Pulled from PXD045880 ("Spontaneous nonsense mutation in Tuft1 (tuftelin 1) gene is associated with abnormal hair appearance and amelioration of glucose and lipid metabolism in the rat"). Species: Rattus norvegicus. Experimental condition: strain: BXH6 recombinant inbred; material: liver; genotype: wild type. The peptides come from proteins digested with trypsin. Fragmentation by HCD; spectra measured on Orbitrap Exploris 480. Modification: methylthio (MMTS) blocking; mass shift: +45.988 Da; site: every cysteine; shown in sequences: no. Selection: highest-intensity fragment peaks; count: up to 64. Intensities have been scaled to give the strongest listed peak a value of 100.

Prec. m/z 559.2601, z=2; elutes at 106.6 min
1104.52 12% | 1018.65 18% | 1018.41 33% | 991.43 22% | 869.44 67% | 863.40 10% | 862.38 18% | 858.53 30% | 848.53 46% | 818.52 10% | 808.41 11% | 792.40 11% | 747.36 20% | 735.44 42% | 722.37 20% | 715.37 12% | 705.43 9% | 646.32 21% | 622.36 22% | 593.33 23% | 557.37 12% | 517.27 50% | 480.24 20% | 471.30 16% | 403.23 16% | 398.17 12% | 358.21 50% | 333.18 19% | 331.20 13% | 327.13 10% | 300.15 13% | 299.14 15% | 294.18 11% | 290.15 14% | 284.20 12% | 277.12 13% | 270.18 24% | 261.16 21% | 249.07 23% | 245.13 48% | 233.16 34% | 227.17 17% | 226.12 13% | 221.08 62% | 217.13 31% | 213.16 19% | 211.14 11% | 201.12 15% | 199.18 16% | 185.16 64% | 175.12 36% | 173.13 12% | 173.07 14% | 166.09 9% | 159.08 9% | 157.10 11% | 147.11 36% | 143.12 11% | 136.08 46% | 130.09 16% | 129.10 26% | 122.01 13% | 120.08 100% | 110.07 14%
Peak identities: {"y1": 147.11, "y3": 333.18, "y4": 480.24, "y5": 593.33, "y6": 722.37, "y7": 869.44, "b2": 249.07, "y1-H2O": 129.10, "y1-NH3": 130.09, "a2": 221.08, "imm. F": 120.08}
Candidate peptides:
1. VCFELFADK (secure)
PTMs: only the fixed ones | Molecular formula: C51H76N10O14S2 | Backbone bonds with an ion: 6 of 8 | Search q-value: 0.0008 | Stretches of unproven order: V1-C2, A7-D8